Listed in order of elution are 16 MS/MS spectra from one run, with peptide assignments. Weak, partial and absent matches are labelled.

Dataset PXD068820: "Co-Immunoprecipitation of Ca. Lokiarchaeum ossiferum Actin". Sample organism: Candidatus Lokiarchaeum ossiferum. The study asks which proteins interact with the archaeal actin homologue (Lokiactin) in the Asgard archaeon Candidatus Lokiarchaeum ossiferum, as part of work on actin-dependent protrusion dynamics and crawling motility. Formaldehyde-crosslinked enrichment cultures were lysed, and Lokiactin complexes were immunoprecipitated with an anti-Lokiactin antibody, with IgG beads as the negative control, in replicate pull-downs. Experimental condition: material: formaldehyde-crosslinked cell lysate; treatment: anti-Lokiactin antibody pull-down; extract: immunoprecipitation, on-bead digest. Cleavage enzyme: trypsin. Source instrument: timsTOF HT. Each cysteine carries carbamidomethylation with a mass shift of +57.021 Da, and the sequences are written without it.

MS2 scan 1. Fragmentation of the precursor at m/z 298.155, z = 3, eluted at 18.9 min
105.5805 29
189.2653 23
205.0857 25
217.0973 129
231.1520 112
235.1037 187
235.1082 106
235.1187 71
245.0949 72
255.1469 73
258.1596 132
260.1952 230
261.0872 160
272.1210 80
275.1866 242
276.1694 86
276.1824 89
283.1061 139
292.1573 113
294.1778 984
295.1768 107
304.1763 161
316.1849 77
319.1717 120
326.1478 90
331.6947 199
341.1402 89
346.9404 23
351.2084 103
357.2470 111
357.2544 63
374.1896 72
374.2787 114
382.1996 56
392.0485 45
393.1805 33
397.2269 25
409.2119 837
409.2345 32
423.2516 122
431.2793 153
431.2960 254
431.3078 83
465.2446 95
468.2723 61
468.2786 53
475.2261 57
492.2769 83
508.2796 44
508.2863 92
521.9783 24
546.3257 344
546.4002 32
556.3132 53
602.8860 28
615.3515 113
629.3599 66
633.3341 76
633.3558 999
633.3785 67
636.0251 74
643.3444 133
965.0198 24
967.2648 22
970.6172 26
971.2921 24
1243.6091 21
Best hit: no peptide assigned
Precursor neutral mass: 891.443 Da

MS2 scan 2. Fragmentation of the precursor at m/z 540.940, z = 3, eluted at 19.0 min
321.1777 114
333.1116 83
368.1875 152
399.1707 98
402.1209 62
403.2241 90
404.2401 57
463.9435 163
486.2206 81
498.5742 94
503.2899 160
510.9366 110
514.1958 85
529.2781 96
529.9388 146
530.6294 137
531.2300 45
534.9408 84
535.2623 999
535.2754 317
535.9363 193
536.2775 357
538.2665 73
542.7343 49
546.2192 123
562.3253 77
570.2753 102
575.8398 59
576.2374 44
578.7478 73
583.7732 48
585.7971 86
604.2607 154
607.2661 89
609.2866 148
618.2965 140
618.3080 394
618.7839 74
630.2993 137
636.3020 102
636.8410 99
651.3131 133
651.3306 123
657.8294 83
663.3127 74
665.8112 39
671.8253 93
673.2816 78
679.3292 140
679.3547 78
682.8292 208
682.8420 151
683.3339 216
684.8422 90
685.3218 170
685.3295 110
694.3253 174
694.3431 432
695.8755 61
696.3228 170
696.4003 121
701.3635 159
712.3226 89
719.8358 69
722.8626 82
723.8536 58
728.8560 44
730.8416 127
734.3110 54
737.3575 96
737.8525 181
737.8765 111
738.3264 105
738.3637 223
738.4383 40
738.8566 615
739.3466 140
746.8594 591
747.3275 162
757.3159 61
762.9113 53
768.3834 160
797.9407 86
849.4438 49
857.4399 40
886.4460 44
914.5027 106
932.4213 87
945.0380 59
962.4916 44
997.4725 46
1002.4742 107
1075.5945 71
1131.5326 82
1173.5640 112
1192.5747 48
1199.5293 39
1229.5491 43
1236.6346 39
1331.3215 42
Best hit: KQECINIREESSK
Assignment confidence: 95%
Mods: only the fixed ones; Calculated monoisotopic mass: 1619.7937 Da; Bond coverage: 8 of 12; Species: Candidatus Lokiarchaeum; Precursor neutral mass: 1619.798 Da
Marked peaks:
y3 321.1777
y6^2 368.1875
parent-H2O^3 534.9408
parent-NH3^3 535.2623
y10^2 618.3080
y11^2 682.8292
y11^2+i 683.3339
b11-H2O^2 685.3295
b11^2 694.3431
b12^2 737.8525
y12^2 746.8594
b7 886.4460
y8 962.4916

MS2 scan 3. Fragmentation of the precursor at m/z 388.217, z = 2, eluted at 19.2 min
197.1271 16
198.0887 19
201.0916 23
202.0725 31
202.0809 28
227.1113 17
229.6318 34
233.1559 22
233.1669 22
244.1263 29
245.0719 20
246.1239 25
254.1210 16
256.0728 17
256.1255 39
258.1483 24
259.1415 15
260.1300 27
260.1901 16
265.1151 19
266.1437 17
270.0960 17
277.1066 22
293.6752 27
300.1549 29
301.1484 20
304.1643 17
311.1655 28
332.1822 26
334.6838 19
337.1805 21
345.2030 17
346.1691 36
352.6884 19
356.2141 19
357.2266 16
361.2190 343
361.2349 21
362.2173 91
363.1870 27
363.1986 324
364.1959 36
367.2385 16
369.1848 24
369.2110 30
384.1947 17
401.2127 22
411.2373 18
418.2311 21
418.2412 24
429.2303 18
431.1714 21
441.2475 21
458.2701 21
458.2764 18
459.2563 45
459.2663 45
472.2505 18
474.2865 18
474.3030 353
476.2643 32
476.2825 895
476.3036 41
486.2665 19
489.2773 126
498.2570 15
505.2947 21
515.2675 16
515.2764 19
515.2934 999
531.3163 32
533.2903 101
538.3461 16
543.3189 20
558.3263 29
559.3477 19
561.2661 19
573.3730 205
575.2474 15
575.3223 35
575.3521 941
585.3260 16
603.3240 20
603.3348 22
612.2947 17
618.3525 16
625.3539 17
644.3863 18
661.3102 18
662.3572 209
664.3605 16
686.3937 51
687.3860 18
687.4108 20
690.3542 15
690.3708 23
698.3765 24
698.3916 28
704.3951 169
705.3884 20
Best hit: AEVLSTR
Assignment confidence: 70%
Precursor neutral mass: 774.419 Da
Marked peaks:
y2-NH3 259.1415
b3 300.1549
y3-NH3 346.1691
y3 363.1986
y4-H2O 458.2701
y4-NH3 459.2563
y4 476.2825
y5-NH3 558.3263
y5 575.3521
y6 704.3951

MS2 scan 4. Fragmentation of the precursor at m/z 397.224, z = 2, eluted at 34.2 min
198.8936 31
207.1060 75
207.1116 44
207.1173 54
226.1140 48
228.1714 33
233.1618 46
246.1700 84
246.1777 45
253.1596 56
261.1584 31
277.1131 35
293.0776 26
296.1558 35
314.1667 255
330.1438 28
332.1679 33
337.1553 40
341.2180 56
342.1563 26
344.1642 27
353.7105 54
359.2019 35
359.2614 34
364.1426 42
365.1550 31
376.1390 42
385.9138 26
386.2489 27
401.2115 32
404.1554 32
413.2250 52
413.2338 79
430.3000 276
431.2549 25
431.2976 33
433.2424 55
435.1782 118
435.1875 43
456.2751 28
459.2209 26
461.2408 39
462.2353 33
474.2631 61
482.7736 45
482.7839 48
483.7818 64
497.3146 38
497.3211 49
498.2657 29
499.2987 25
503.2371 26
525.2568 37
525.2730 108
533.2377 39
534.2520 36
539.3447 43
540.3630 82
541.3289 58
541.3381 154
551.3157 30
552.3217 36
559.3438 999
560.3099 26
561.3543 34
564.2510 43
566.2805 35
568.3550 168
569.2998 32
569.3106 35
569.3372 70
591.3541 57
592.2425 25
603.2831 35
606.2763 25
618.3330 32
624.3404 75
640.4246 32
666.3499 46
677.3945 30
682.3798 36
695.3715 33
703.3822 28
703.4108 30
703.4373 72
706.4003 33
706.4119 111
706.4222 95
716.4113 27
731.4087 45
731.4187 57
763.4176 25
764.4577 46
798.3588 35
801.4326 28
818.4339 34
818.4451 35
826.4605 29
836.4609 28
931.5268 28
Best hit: SFEALVK
Assignment confidence: 75%
Precursor neutral mass: 792.433 Da
Marked peaks:
a2 207.1116
y2-H2O 228.1714
y2 246.1777
y6^2 353.7105
y3 359.2614
y4 430.3000
b4 435.1875
internal-FEAL 461.2408
y5-H2O 541.3381
y5 559.3438
y6 706.4119

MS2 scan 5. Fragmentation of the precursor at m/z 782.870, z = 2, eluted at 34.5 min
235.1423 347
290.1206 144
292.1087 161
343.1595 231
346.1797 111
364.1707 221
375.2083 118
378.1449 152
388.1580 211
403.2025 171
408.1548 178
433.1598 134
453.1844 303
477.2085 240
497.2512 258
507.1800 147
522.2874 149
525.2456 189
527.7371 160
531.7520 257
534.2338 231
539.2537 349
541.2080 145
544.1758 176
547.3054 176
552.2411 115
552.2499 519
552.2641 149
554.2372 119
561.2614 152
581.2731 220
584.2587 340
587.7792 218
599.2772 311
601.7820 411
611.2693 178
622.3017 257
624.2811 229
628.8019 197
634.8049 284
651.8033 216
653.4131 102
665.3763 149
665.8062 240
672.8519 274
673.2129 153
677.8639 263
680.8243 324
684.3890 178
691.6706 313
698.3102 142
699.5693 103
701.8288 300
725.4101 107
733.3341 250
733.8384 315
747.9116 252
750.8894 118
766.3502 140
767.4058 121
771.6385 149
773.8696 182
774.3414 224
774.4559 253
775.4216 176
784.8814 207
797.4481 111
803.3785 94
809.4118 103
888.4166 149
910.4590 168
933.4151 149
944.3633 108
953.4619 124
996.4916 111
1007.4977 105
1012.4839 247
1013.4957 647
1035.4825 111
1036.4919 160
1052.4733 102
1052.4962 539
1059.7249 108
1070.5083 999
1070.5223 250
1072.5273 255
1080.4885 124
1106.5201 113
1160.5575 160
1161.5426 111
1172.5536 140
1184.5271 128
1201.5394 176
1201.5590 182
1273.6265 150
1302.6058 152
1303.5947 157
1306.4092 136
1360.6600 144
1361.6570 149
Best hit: no reliable match
Precursor neutral mass: 1563.725 Da

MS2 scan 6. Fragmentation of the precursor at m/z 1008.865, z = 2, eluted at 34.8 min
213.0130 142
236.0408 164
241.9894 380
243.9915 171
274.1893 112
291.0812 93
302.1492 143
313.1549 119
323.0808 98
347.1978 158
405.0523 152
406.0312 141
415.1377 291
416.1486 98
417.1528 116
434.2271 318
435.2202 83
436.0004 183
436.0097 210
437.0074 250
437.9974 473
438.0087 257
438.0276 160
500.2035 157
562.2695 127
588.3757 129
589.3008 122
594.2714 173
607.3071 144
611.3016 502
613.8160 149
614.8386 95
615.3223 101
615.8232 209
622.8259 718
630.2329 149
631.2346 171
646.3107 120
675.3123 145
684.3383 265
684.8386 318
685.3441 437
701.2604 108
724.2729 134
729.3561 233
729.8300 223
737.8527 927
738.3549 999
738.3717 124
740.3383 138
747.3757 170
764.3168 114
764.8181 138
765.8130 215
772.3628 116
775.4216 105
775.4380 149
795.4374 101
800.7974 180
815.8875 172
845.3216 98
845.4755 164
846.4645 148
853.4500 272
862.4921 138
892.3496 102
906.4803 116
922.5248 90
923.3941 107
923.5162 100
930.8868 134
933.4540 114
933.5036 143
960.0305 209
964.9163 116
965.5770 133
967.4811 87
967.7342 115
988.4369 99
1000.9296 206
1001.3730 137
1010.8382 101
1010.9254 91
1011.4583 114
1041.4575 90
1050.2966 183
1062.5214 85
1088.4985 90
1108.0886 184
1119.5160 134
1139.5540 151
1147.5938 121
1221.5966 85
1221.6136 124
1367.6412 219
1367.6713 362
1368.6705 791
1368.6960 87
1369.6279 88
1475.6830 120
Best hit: unidentified
Precursor neutral mass: 2015.715 Da

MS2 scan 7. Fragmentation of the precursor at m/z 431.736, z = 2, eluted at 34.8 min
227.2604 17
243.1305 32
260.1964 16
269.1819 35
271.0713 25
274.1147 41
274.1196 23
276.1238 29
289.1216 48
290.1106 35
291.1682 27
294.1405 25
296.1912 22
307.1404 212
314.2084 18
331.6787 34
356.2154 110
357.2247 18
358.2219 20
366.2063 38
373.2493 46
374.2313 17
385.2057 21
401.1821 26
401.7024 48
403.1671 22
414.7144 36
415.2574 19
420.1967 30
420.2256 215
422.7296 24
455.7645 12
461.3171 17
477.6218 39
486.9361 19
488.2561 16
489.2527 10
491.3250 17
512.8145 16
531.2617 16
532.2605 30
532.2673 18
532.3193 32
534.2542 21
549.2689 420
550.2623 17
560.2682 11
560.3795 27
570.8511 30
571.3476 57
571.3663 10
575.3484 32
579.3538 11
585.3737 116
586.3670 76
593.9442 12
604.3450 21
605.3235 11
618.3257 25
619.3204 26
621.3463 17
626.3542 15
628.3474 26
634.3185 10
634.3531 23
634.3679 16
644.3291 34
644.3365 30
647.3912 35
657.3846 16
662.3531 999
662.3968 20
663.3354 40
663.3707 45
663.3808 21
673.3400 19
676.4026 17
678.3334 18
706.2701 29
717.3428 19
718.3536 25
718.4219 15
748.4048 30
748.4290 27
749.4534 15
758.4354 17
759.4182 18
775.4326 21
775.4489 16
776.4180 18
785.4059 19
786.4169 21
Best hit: SILEICK
Assignment confidence: 80%
Precursor neutral mass: 861.457 Da
Marked peaks:
internal-LE 243.1305
internal-IC 274.1196
b3-H2O 296.1912
y2 307.1404
b3 314.2084
y5^2 331.6787
internal-ILE 356.2154
y3 420.2256
parent-H2O^2 422.7296
y4-H2O 531.2617
y4 549.2689
y5-H2O 644.3365
y5 662.3531
y6 775.4326

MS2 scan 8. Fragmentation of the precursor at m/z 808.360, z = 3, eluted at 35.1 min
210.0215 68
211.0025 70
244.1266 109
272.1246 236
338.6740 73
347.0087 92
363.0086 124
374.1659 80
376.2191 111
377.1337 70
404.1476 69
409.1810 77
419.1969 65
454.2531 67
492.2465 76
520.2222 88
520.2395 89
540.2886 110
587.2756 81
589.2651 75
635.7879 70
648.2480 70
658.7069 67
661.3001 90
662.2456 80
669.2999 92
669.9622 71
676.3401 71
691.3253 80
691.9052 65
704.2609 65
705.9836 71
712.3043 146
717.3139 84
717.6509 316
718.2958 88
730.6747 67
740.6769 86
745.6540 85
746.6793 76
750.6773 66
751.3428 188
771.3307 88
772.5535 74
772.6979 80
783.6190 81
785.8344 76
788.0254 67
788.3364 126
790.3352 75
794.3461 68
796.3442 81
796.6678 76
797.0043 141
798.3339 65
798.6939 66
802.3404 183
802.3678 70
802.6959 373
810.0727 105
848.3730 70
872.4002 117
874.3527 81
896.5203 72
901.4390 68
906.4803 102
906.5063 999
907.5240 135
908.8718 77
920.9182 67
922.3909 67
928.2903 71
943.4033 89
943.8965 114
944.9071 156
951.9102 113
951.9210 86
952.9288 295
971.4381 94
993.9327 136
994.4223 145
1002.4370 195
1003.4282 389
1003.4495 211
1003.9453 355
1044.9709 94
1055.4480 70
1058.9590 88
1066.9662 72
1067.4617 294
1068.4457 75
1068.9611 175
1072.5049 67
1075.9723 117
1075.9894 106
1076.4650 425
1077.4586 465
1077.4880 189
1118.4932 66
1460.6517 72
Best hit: no reliable match
Precursor neutral mass: 2422.058 Da

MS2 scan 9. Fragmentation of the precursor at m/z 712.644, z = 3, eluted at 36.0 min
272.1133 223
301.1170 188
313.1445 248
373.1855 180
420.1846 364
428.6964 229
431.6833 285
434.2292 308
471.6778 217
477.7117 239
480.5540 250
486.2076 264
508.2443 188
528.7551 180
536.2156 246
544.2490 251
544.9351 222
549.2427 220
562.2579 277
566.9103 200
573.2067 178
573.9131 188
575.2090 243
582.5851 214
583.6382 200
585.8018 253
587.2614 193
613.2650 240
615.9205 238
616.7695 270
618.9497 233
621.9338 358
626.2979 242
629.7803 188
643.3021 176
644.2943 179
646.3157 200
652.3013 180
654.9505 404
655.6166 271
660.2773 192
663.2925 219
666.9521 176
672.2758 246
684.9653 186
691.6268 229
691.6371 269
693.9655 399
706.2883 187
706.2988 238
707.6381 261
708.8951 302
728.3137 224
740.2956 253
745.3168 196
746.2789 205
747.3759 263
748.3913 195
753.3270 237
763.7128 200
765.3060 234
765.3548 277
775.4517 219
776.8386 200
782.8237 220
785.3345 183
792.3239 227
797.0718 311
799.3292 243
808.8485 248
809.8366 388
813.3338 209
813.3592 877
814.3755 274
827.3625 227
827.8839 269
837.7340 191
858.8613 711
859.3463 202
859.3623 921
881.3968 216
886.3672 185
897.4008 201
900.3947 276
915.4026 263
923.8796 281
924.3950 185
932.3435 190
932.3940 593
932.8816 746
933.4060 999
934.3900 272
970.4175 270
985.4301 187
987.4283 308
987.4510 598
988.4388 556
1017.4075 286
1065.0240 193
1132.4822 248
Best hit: no peptide assigned
Precursor neutral mass: 2134.910 Da

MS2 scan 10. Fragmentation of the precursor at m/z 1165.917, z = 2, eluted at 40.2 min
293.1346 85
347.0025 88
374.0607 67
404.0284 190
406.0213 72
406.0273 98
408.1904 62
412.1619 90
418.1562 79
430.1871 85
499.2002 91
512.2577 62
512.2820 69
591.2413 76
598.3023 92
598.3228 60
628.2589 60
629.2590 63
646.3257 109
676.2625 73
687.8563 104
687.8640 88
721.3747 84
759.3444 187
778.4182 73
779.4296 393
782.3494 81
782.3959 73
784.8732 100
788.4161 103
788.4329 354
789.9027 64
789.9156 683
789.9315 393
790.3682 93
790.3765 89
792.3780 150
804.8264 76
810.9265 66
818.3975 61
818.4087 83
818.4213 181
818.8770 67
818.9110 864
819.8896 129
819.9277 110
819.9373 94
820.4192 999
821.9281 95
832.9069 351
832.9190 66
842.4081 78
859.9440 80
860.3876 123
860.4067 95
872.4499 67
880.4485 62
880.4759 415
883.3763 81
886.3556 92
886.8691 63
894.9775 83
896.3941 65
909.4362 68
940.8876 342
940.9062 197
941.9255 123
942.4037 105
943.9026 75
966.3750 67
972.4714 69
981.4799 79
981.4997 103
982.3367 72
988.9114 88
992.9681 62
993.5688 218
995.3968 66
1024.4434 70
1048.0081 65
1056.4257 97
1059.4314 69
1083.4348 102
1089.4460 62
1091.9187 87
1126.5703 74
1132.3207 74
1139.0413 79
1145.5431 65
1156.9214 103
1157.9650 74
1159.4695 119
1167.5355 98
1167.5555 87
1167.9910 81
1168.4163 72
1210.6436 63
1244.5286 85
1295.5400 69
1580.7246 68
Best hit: no peptide assigned
Precursor neutral mass: 2329.819 Da

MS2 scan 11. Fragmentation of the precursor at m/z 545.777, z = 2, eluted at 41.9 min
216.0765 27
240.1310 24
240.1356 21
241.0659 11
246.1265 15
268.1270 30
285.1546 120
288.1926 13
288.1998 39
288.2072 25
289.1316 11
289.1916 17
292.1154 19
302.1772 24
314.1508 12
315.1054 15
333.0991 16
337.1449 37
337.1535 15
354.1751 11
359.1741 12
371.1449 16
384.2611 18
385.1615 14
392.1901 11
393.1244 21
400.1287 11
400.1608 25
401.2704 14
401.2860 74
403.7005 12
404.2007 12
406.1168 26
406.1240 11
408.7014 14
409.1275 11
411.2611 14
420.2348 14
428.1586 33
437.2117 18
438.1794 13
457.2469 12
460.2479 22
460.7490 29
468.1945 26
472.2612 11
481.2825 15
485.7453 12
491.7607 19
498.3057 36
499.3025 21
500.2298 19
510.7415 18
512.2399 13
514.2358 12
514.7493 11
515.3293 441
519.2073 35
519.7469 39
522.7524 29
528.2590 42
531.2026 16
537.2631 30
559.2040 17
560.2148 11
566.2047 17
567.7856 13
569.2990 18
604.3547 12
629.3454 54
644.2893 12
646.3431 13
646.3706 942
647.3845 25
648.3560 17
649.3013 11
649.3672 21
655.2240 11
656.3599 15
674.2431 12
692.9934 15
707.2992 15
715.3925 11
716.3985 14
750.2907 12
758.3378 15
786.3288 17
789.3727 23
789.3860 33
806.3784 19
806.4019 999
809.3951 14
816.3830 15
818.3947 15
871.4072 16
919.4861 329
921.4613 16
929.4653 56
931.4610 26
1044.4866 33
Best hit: unknown
Precursor neutral mass: 1089.539 Da

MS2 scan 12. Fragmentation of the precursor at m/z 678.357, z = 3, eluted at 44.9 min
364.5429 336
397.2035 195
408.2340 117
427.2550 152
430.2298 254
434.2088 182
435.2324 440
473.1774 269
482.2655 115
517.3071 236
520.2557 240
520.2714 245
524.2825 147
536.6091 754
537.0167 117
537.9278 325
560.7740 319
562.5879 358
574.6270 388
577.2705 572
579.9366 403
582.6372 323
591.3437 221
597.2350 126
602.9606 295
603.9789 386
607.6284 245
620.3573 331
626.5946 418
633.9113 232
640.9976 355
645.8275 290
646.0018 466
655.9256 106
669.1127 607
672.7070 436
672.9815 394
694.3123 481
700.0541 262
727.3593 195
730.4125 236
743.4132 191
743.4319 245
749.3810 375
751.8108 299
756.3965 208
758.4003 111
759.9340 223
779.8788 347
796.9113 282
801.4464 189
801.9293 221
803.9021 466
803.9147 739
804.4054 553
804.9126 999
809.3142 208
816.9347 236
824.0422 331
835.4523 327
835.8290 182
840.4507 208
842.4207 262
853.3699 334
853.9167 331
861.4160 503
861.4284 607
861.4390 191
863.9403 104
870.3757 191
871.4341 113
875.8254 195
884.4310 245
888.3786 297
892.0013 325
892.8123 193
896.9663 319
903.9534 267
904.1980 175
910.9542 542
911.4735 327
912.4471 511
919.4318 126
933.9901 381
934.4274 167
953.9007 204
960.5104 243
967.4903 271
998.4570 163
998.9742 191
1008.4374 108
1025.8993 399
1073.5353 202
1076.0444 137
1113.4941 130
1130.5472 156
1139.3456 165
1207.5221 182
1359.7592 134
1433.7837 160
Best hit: VLVDPGNGSGSHIGPMLLNR
Assignment confidence: 55%
Precursor neutral mass: 2032.049 Da
Marked peaks:
b4 427.2550
b12^2 560.7740
b14^2 645.8275
y6 743.4319
y16^2 803.9147
y17^2 861.4284
b18-H2O^2 863.9403
y18^2 910.9542
y19^2 967.4903

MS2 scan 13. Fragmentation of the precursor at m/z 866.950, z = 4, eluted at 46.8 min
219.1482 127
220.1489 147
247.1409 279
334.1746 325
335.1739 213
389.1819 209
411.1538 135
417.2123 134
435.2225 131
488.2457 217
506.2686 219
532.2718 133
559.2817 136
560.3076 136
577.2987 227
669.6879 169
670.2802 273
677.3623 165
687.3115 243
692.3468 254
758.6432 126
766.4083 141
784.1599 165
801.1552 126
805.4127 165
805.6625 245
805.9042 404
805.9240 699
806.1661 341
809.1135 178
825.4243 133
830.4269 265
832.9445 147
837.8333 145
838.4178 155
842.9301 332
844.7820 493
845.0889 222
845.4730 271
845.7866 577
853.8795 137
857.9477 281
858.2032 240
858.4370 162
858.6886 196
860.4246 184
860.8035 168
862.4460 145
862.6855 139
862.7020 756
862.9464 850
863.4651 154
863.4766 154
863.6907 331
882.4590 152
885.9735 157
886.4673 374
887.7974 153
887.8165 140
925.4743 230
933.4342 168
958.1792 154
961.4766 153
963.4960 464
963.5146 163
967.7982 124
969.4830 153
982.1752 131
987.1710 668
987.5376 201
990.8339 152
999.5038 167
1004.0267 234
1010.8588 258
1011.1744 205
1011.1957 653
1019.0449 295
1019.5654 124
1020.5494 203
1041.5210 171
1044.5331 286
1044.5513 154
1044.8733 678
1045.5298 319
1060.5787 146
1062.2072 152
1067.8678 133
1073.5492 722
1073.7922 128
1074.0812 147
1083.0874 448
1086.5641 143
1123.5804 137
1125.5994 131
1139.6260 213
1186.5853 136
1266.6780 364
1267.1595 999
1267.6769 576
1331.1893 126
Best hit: VFSTAANNQPSVEIHVLQGERPMAQDNITLGK
Assignment confidence: 60%
Precursor neutral mass: 3463.771 Da
Marked peaks:
a2 219.1482
b2 247.1409
b3 334.1746
b4-H2O 417.2123
b4 435.2225
b5-H2O 488.2457
b5 506.2686
b6-H2O 559.2817
b6 577.2987
y18^3 669.6879
y30^4 805.4127
y30^4+i 805.6625
y23^3 844.7820
parent-H2O^4 862.4460
parent-NH3^4 862.6855
y16^2 885.9735
y25^3 925.4743
b9 933.4342
y26^3 963.4960
y27^3 987.1710
y18^2 1004.0267
y28^3 1010.8588
y28^3+i 1011.1957
y29^3 1044.5331
y29^3+i 1044.8733
y19^2 1060.5787
y30^3 1073.5492
y23^2 1266.6780

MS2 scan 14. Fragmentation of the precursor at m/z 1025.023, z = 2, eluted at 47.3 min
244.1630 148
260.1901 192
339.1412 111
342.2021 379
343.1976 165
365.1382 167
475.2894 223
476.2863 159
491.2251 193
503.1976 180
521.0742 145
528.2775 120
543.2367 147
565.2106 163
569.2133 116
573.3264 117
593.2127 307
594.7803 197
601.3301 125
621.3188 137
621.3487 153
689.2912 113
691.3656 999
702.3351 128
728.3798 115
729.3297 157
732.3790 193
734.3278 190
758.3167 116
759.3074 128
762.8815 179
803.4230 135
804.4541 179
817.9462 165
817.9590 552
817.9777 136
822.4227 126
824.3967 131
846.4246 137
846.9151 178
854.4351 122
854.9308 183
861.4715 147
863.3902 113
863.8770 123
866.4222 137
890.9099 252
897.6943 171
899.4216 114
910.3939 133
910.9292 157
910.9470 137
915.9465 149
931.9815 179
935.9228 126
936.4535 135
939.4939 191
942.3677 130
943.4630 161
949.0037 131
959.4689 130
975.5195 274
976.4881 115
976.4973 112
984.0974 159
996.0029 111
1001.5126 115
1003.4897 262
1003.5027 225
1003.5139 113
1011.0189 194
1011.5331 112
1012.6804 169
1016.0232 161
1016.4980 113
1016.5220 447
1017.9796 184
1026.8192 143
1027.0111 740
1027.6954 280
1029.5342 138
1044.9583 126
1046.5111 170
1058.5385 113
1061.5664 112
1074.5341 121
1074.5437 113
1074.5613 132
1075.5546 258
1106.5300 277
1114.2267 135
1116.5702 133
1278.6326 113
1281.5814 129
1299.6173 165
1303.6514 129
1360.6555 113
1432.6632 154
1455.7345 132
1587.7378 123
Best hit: VIELYDNNINGISENTIK
Assignment confidence: 85%
Mods: none; Calculated monoisotopic mass: 2048.0426 Da; Bond coverage: 6 of 17; Species: Candidatus Lokiarchaeum; Precursor neutral mass: 2048.031 Da
Marked peaks:
b3 342.2021
y4 475.2894
y6 691.3656
y7 804.4541
y15^2 854.4351
y15^2+i 854.9308
y8 861.4715
b8-H2O 943.4630
y9 975.5195
parent-H2O^2 1016.0232
parent-NH3^2 1016.5220
b9 1074.5437

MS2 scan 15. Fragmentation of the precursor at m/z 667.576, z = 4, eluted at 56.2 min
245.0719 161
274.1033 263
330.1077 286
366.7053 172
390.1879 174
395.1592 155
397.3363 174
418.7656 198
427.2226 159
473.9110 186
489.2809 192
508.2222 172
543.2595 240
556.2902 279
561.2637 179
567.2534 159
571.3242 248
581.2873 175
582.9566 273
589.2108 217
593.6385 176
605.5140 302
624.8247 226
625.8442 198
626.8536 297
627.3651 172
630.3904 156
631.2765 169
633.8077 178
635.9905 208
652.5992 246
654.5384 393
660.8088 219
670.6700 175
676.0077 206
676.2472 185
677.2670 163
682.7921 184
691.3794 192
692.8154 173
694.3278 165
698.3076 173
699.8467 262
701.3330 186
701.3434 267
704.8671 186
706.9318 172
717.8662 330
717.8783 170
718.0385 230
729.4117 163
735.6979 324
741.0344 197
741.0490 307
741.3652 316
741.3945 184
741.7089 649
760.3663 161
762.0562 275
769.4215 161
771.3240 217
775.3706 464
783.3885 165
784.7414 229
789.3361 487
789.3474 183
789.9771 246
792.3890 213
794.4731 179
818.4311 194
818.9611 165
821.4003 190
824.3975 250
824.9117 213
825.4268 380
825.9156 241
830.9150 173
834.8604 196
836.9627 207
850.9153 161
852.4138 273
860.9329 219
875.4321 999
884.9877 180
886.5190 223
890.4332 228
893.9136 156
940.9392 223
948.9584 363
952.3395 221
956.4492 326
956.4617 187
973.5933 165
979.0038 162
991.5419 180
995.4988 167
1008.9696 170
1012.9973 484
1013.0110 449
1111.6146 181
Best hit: EMSVPVIYTVFSNTHHYFDRPK
Assignment confidence: 55%
Precursor neutral mass: 2666.275 Da
Marked peaks:
b3-H2O 330.1077
y11-NH3^2 692.8154
y11^2 701.3330
y18^3 741.0490
y13^2 824.3975
y6 825.4268
y15^2 956.4617
y16^2 1012.9973

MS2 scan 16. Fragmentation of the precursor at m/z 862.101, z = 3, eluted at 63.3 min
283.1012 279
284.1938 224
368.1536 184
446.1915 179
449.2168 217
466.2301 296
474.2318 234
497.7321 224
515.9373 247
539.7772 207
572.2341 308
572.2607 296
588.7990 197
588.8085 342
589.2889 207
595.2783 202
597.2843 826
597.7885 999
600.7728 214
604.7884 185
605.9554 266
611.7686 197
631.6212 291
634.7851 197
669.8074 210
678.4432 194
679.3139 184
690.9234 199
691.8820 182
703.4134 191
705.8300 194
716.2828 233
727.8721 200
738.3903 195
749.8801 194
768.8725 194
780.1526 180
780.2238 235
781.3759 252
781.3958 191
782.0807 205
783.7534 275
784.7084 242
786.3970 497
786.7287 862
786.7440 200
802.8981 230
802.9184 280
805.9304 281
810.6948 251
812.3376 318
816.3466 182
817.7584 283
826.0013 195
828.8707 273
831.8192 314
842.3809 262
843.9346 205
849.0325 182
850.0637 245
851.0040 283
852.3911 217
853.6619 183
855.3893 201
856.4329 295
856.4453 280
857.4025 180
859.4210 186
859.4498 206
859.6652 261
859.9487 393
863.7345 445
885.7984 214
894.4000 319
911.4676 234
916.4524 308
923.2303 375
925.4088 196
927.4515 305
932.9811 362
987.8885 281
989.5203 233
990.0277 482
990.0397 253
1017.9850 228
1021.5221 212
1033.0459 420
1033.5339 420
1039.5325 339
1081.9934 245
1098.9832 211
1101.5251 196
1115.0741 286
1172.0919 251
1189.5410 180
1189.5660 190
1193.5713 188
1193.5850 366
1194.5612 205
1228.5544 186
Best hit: ELNYSLFLGCVIPNRYPMIER
Assignment confidence: 65%
Precursor neutral mass: 2583.281 Da
Marked peaks:
y8^2 539.7772
y19^3 781.3958
y13^2 802.8981
parent-NH3^3 856.4329
y14^2 859.4498
y14^2+i 859.9487
y15^2 932.9811
y16^2 989.5203
y16^2+i 990.0277
y17^2 1033.0459